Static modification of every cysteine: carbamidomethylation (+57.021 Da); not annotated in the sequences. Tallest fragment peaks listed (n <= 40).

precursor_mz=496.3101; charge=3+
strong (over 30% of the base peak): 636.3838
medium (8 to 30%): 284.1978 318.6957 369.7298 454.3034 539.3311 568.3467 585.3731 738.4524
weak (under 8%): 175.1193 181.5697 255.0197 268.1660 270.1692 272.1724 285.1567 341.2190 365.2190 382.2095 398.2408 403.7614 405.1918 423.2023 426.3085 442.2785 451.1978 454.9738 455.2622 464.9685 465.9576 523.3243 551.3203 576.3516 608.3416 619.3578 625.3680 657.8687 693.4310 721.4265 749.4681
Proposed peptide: IK(+42.01)GINK(+42.01)IPPK(+42.01)PR
P(correct): 80%
Identified fragments: 636.3838 y5; 318.6957 y5²⁺; 369.7298 b6²⁺; 539.3311 y4; 738.4524 b6; 568.3467 b5; 454.3034 b4; 284.1978 b2; 455.2622 K(+42.01)GIN internal; 619.3578 y5-NH3; 341.2190 b3; 270.1692 y4²⁺; 285.1567 NK(+42.01) internal; 426.3085 a4; 721.4265 b6-NH3; 365.2190 PPK(+42.01) internal; 272.1724 y2; 523.3243 b9²⁺; 398.2408 INK(+42.01) internal; 268.1660 PK(+42.01) internal; 551.3203 b5-NH3; 749.4681 y6; 175.1193 y1; 442.2785 y3

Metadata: Source organism: Saccharomyces cerevisiae. Bead-beating lysis, reduction/alkylation, LysC digestion (or Sulfo-NHS acetylation plus trypsin for Lys variants), C18 stage-tip desalting; C18 nanoLC 95-min gradient, Orbitrap Eclipse data-dependent HCD MS/MS. Recorded for this sample: material: cells; medium: medium lacking leucine and uracil. enzyme=trypsin. For these measurements the instrument was Orbitrap Eclipse and fragmentation was done by HCD.